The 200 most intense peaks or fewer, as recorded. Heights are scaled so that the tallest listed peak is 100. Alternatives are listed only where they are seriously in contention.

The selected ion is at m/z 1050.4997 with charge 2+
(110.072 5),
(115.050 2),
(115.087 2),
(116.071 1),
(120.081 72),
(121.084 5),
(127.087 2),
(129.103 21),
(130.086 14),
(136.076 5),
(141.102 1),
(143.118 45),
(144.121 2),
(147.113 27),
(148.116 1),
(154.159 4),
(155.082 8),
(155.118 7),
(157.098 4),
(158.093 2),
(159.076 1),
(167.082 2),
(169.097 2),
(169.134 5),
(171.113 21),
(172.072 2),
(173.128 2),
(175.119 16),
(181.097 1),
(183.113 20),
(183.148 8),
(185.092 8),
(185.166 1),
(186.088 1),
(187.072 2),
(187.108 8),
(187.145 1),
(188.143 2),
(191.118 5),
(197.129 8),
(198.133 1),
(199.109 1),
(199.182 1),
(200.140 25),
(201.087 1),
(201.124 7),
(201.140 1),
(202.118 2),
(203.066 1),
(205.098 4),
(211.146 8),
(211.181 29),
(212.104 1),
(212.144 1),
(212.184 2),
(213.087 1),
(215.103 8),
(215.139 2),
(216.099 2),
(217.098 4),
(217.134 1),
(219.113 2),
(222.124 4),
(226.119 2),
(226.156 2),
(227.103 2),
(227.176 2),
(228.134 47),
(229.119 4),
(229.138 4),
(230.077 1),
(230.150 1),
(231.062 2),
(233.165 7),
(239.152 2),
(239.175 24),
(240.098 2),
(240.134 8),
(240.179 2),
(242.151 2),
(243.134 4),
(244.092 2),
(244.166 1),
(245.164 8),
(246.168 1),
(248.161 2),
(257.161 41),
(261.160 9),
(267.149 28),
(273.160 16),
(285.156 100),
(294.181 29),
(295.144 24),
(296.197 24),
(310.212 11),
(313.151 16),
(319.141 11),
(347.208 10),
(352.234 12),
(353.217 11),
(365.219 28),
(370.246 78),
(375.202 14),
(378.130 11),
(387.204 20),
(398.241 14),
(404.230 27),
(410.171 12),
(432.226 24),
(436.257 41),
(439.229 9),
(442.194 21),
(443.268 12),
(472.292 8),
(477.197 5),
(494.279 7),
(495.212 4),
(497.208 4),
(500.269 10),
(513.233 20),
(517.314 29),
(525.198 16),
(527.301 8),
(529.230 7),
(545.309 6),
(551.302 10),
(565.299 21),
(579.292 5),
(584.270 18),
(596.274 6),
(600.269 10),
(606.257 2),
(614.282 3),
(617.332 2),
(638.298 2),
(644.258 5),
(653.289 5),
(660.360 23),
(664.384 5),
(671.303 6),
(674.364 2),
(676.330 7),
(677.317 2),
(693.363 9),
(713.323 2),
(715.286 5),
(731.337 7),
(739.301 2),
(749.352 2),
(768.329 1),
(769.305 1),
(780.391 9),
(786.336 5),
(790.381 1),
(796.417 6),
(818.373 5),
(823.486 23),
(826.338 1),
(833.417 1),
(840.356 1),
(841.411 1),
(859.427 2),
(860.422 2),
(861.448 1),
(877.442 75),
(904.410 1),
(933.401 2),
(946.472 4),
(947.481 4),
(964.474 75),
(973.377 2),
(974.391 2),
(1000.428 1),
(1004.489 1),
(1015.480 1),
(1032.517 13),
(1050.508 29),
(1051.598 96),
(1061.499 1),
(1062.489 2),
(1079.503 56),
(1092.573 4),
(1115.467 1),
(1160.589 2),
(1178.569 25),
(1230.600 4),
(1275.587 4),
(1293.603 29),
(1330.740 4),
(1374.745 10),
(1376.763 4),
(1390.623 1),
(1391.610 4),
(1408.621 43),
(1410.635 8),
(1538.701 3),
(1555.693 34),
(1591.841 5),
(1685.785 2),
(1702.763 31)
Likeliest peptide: GIGGIFFDDVDSPSQEAAFK
Match confidence: 99%
Formula: C95H138N22O32
Theoretical neutral mass: 2098.9848 Da
Precursor error: +0.0 ppm
Explained intensity: 64%
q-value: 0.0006
Precursor neutral mass: 2098.985 Da
Marked peaks: 115.050 int(GG); 120.081 F immonium; 121.084 F immonium iso1; 129.103 y1-H2O; 130.086 y1-NH3; 143.118 a2; 144.121 a2 iso1; 147.113 y1; 148.116 y1 iso1; 157.098 int(SP-CO); 167.082 int(SP-H2O); 171.113 b2; 185.092 int(SP); 187.108 int(DV-CO); 191.118 int(AF-CO); 200.140 a3; 201.087 int(EA); 201.140 a3 iso1; 203.066 int(DS); 215.103 int(DV); 216.099 int(SQ); 219.113 int(AF); 228.134 b3; 229.138 b3 iso1; 231.062 int(DD); 233.165 int(IF-CO); 257.161 a4; 261.160 int(IF); 267.149 b4-H2O; 285.156 b4; 294.181 y2; 295.144 int(FF); 313.151 int(PSQ); 347.208 y3-H2O; 365.219 y3; 370.246 a5; 375.202 int(GGIF); 378.130 int(FDD); 398.241 b5; 410.171 int(FFD); 436.257 y4; 442.194 int(PSQE); 477.197 int(FDDV); 513.233 int(PSQEA); 517.314 a6; 525.198 int(FFDD); 527.301 b6-H2O; 545.309 b6; 565.299 y5; 584.270 int(PSQEAA); 638.298 y12-H2O 2+; 674.364 b7-H2O; 676.330 y6-NH3; 693.363 y6; 780.391 y7; 859.427 y8-H2O; 860.422 y8-NH3; 877.442 y8; 946.472 y9-H2O; 947.481 y9-H2O iso1; 964.474 y9; 1050.508 parent 2+; 1061.499 y10-H2O; 1062.489 y10-H2O iso1; 1079.503 y10; 1178.569 y11; 1275.587 y12-H2O; 1293.603 y12; 1390.623 y13-H2O; 1391.610 y13-NH3; 1408.621 y13; 1555.693 y14; 1702.763 y15

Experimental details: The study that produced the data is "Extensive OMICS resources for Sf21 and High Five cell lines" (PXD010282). The study's record names Spodoptera frugiperda and Trichoplusia ni. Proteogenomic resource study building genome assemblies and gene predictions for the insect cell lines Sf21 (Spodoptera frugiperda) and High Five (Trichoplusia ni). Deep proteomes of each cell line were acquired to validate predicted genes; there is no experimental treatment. The proteins had been digested by trypsin. Where isotope peaks gave a fragment's charge, it was converted to its singly charged m/z.